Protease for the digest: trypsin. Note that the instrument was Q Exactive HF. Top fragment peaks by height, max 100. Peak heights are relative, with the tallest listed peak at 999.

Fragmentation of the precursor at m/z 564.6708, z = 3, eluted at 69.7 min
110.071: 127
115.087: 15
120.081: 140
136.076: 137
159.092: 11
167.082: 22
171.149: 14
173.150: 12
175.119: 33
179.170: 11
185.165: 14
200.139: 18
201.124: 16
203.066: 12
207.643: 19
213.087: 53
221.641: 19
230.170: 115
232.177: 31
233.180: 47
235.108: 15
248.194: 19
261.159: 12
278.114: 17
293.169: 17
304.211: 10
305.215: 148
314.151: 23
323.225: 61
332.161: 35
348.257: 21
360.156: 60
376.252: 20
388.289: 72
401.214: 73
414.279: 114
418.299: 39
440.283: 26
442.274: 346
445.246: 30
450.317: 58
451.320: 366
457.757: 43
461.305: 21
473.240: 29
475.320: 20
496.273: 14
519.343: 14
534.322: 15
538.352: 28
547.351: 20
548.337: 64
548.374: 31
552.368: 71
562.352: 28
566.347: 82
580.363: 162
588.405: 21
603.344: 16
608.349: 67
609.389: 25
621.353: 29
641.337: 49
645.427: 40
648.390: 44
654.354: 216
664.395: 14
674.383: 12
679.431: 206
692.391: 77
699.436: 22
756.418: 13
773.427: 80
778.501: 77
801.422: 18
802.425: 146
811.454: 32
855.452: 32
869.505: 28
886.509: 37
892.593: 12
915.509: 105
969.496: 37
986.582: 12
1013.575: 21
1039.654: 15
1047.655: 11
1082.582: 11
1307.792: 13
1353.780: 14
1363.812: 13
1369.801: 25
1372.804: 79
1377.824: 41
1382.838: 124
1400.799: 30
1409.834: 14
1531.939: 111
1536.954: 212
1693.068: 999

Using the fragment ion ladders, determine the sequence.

The precursor ion at m/z 564.6708 carries charge 3+, so its neutral mass is 1690.991 Da.

Series: y; read from: C-terminus; start: water plus a proton (19.018):
y1 451.320: +432.302 = K(+304.21)
y2 580.363: +129.043 = E
y3 679.431: +99.068 = V
y4 778.501: +99.070 = V
Gap between the last y ion and the whole peptide (MH+): 913.50 = an unread stretch

We read the b series from the N-terminus, starting from a proton (1.007):
b1 442.274: +441.267 = H with the terminal +304.21
b3 654.354: +212.080 = a gap, perhaps D + P
b4 801.422: +147.068 = F
b6 1013.575: +212.153 = a gap, perhaps L/I + V
From the end of the b ladder to the whole peptide (MH+, less water): 660.41 = an unread stretch

The complement of y 778.501 lies 113.08 from b 801.422: L/I

Result: (+304.21)-H{212.080}FLVVEK(+304.21), incomplete where a mass is shown. Read L as L or I.

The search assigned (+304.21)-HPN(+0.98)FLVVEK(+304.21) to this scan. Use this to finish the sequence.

PN(+0.98) weighs 212.080, for the gap of 212.080.
Peptide mass: 1690.990 Da (calculated).

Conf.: 98%
Interpreted peaks:
* 110.071 = immonium H
* 120.081 = immonium F
* 221.641 = b1++
* 261.159 = b2-H2O++
* 305.215 = whole tag
* 360.156 = internal PN(+0.98)F
* 401.214 = b4++
* 414.279 = a1+
* 442.274 = b1+
* 451.320 = y1+
* 457.757 = b5++
* 473.240 = internal PN(+0.98)FL
* 562.352 = y2-H2O+
* 580.363 = y2+
* 654.354 = b3+
* 679.431 = y3+
* 773.427 = a4+
* 778.501 = y4+
* 801.422 = b4+
* 1013.575 = b6+